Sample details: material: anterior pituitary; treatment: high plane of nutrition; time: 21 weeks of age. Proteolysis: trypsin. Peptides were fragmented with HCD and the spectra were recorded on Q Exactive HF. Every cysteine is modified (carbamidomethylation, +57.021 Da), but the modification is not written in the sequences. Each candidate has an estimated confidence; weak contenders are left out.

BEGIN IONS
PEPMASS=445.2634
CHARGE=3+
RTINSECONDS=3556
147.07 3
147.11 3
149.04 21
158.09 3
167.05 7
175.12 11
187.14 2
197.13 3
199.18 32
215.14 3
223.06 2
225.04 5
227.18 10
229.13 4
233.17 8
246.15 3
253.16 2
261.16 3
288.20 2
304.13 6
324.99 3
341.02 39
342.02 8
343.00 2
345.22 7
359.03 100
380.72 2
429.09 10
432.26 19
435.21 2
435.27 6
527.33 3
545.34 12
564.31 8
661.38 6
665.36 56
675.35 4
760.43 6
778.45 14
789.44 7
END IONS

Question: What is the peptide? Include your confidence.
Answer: FLRPFQLSVAR [very strong]

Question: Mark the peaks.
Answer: 158.09 y1-NH3 | 175.12 y1 | 229.13 y2-NH3 | 233.17 a2 | 246.15 y2 | 261.16 b2 | 345.22 y3 | 432.26 y4 | 527.33 y5-H2O | 545.34 y5 | 661.38 b5 | 789.44 b6

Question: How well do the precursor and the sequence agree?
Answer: The theoretical value, m/z 445.2628, yields a relative error of +1.3 ppm.